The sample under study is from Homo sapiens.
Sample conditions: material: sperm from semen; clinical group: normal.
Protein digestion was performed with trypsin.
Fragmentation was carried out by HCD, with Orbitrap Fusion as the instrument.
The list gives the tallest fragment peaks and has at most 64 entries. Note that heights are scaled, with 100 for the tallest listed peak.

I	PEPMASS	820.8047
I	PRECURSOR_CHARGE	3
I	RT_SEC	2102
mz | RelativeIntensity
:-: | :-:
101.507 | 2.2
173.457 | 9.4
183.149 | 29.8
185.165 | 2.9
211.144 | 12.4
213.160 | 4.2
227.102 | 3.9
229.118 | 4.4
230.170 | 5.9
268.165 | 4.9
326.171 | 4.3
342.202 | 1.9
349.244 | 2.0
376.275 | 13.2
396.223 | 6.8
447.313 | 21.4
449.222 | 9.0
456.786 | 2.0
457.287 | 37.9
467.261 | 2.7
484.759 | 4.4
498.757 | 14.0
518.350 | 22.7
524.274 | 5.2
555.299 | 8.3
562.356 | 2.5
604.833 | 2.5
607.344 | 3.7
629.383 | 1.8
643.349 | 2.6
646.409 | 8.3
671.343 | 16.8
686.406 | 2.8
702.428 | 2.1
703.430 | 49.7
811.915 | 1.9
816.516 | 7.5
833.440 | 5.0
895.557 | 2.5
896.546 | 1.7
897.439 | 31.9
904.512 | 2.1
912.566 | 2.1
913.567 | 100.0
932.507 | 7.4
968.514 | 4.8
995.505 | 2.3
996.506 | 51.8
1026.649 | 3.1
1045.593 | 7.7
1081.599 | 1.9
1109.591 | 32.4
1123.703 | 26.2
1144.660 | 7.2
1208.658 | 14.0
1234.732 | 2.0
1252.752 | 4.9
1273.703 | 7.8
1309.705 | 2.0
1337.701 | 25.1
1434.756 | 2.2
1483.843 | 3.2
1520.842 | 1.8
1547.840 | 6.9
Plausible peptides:
1) [+229.1629]-FM[+15.9949]FPEVIVEPIPIGQAAK[+229.1629] (confidence 99%)
Mods: a TMT 6/10/11-plex tag on the N-terminus, oxidation on M2 and a TMT 6/10/11-plex tag on K18
Elemental formula: C111[13C]8H188N22[15N]2O29S
Precursor error: +0.8 ppm
Explained intensity: 90%
Backbone bonds with an ion: 15 of 17
From protein: Nucleoside diphosphate kinase homolog 5 (NME5, P56597)
Residues: 141-158
Protein's organism: Homo sapiens
Precursor neutral mass: 2459.392 Da
Order taken from the database: F1-M2, P4-E5
Fragment ions: 183.15 = internal PI-28, 185.17 = internal VI-28, 211.14 = internal PI, 213.16 = internal VI, 227.10 = internal PE, 229.12 = internal EV, 230.17 = whole tag, 268.17 = internal PIG, 326.17 = internal PEV, 342.20 = internal EVI, 349.24 = a1, 376.28 = y1, 396.22 = internal PIGQ, 447.31 = y2, 457.29 = y7(2+), 467.26 = internal PIGQA, 518.35 = y3, 524.27 = b2, 562.36 = y9(2+), 607.34 = b3-64, 629.38 = y4-17, 643.35 = a3, 646.41 = y4, 671.34 = b3, 686.41 = y5-17, 703.43 = y5, 816.52 = y6, 833.44 = b5-64, 896.55 = y7-17, 897.44 = b5, 913.57 = y7, 932.51 = b6-64, 968.51 = a6, 996.51 = b6, 1026.65 = y8, 1045.59 = b7-64, 1081.60 = a7, 1109.59 = b7, 1123.70 = y9, 1144.66 = b8-64, 1208.66 = b8, 1234.73 = y10-18, 1252.75 = y10, 1273.70 = b9-64, 1309.71 = a9, 1337.70 = b9, 1434.76 = b10, 1483.84 = b11-64, 1547.84 = b11